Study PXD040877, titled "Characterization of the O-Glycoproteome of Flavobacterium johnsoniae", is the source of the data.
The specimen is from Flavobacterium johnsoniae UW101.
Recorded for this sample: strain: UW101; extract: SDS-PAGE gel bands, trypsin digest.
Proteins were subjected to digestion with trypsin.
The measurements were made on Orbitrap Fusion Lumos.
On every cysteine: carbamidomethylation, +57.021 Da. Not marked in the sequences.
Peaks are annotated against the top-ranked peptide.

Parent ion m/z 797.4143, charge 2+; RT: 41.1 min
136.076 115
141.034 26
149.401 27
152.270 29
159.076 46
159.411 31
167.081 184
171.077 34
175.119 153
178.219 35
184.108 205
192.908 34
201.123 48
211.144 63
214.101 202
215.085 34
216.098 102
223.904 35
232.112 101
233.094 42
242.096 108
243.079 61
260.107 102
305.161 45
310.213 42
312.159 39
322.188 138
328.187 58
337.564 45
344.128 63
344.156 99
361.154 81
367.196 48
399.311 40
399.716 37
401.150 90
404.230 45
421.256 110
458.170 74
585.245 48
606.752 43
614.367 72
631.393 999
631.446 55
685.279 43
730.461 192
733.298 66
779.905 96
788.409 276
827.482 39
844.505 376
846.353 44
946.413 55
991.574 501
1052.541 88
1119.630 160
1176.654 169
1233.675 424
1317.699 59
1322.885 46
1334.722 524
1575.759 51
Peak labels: internal-TG 159.076 | y_1 175.119 | internal-PI 211.144 | internal-MT-18 215.085 | internal-TGG 216.098 | a_2 232.112 | internal-MT 233.094 | b_2-18 242.096 | b_2-17 243.079 | b_2 260.107 | y_2-17 305.161 | internal-VPI 310.213 | y_2 322.188 | b_3-17 344.128 | internal-TGGQ 344.156 | b_3 361.154 | b_4-17 401.150 | y_3-17 404.230 | y_3 421.256 | b_5-17 458.170 | b_6-18 585.245 | y_5-17 614.367 | y_5 631.393 | y_6 730.461 | b_7-17 733.298 | p-18(2+) 788.409 | y_7-17 827.482 | y_7 844.505 | b_8-18 846.353 | b_9-17 946.413 | y_8 991.574 | y_9 1119.630 | y_10 1176.654 | y_11 1233.675 | y_12-17 1317.699 | y_12 1334.722
Peptide: QMTGGQFNVPIVFR
Confidence: 0.99
Monoisotopic mass: 1592.8133 Da | Mass error: +0.4 ppm | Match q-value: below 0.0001 | Order not shown by the fragments: Q1-M2, P10-I11